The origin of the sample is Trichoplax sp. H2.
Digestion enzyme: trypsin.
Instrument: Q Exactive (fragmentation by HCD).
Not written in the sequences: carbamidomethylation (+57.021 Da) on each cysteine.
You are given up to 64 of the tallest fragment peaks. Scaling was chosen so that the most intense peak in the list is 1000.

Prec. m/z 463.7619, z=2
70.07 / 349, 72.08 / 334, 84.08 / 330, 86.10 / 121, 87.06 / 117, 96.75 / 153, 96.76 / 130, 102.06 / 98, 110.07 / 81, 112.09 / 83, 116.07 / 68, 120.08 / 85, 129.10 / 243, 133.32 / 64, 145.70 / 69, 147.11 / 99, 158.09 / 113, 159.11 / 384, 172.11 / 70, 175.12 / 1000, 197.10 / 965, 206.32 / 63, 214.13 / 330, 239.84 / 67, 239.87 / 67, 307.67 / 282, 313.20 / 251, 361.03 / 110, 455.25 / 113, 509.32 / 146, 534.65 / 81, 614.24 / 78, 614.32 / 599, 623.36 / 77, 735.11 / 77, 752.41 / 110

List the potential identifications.
GRVPVNER
Match probability: 95%

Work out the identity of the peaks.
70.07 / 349 [imm(P)], 72.08 / 334 [imm(V)], 84.08 / 330 [n/a], 86.10 / 121 [n/a], 87.06 / 117 [imm(N)], 96.75 / 153 [n/a], 96.76 / 130 [n/a], 102.06 / 98 [imm(E)], 110.07 / 81 [n/a], 112.09 / 83 [imm(R-NH3)], 116.07 / 68 [n/a], 120.08 / 85 [n/a], 129.10 / 243 [n/a], 133.32 / 64 [n/a], 145.70 / 69 [n/a], 147.11 / 99 [n/a], 158.09 / 113 [y1-NH3], 159.11 / 384 [n/a], 172.11 / 70 [n/a], 175.12 / 1000 [y1], 197.10 / 965 [b2-NH3], 206.32 / 63 [n/a], 214.13 / 330 [b2], 239.84 / 67 [n/a], 239.87 / 67 [n/a], 307.67 / 282 [y5++], 313.20 / 251 [b3], 361.03 / 110 [n/a], 455.25 / 113 [p-NH3++], 509.32 / 146 [b5], 534.65 / 81 [n/a], 614.24 / 78 [n/a], 614.32 / 599 [y5], 623.36 / 77 [b6], 735.11 / 77 [n/a], 752.41 / 110 [b7]